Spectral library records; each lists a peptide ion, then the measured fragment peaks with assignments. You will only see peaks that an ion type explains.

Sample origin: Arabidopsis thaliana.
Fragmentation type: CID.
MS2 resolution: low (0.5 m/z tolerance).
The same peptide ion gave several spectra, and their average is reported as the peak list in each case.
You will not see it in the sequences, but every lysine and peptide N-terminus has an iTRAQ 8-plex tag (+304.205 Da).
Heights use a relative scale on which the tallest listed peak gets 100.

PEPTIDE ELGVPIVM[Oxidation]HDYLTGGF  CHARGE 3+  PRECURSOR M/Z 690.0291
280.23	7 "y3",
381.17	20 "y4",
382.18	2 "y4 13C",
494.35	6 "y5",
495.28	2 "y5 13C",
604.43	3 "b3",
635.11	14 "y11^2",
703.29	5 "b4",
704.37	2 "b4 13C",
706.33	7 "b10^2",
788.17	37 "b11^2",
844.44	78 "b12^2",
886.24	27 "b13-18^2",
895.20	100 "b13^2",
914.62	6 "b14-18^2",
923.69	26 "b14^2",
952.13	77 "b15^2"
Chance of being right: 0.99